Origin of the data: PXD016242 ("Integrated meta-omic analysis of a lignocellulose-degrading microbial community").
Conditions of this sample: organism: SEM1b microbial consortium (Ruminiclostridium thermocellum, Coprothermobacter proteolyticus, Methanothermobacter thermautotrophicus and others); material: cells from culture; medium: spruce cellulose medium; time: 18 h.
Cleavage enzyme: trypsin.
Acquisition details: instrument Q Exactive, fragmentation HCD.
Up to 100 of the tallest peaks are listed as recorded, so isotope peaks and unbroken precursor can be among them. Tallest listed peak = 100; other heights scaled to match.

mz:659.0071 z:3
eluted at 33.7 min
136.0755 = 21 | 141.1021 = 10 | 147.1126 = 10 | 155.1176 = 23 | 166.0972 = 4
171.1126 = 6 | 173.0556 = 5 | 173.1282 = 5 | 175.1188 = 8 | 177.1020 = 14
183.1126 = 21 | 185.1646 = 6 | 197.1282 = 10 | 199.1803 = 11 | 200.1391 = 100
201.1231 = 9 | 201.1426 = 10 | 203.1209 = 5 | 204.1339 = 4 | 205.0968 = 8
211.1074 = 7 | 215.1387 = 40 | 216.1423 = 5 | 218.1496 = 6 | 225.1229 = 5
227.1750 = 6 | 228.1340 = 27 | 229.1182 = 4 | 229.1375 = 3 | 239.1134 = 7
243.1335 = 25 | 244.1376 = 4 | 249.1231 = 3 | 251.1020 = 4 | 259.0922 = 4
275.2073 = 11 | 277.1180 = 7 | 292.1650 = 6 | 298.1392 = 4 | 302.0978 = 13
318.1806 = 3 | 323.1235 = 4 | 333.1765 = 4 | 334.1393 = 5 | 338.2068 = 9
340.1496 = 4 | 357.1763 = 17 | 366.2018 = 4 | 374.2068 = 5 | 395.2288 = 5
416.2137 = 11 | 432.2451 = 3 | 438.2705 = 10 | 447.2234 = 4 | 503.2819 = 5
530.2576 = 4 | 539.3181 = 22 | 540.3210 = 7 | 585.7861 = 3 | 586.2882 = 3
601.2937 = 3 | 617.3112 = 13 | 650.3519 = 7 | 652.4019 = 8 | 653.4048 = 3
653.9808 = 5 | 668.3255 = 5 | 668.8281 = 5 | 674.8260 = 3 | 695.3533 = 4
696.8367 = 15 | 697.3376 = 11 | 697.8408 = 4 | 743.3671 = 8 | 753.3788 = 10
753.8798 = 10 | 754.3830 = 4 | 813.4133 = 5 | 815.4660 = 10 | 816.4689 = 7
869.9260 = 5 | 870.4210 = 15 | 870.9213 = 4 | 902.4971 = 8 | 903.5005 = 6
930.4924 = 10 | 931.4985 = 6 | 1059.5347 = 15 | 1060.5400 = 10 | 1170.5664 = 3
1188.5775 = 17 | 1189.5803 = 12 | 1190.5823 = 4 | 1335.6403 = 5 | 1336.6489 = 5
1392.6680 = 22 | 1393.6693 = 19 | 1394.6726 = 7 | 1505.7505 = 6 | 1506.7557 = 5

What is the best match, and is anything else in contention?
NIEILGFEEDYITYKK
Confidence: 0.99
Could also be: none close

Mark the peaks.
136.0755: imm. Y | 147.1126: y(1) | 171.1126: int. LG | 177.1020: int. GF-CO | 197.1282: int. IT-H2O | 199.1803: int. IL-CO | 200.1391: a(2) | 201.1426: a(2) iso1 | 205.0968: int. GF | 211.1074: b(2)-NH3 | 215.1387: int. IT | 216.1423: int. IT iso1 | 225.1229: int. IE-H2O | 227.1750: int. IL | 228.1340: b(2) | 229.1375: b(2) iso1 | 243.1335: int. IE | 244.1376: int. IE iso1 | 249.1231: int. FE-CO | 259.0922: int. EE | 275.2073: y(2) | 277.1180: int. FE | 292.1650: int. YK | 318.1806: int. LGF | 334.1393: int. GFE | 340.1496: b(3)-NH3 | 357.1763: b(3) | 438.2705: y(3) | 447.2234: int. LGFE | 539.3181: y(4) | 540.3210: y(4) iso1 | 585.7861: y(9)-H2O++ | 586.2882: y(9)-H2O++ iso1 | 652.4019: y(5) | 653.4048: y(5) iso1 | 668.3255: y(10)++ | 668.8281: y(10)++ iso1 | 696.8367: y(11)++ | 697.3376: y(11)++ iso1 | 697.8408: y(11)++ iso2 | 753.3788: y(12)++ | 753.8798: y(12)++ iso1 | 754.3830: y(12)++ iso2 | 815.4660: y(6) | 816.4689: y(6) iso1 | 930.4924: y(7) | 931.4985: y(7) iso1 | 1059.5347: y(8) | 1060.5400: y(8) iso1 | 1170.5664: y(9)-H2O | 1188.5775: y(9) | 1189.5803: y(9) iso1 | 1190.5823: y(9) iso2 | 1335.6403: y(10) | 1336.6489: y(10) iso1 | 1392.6680: y(11) | 1393.6693: y(11) iso1 | 1394.6726: y(11) iso2 | 1505.7505: y(12) | 1506.7557: y(12) iso1

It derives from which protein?
Peptidase M24 (Cthe_0848, A3DDQ4, Acetivibrio thermocellus), residues 92 to 107.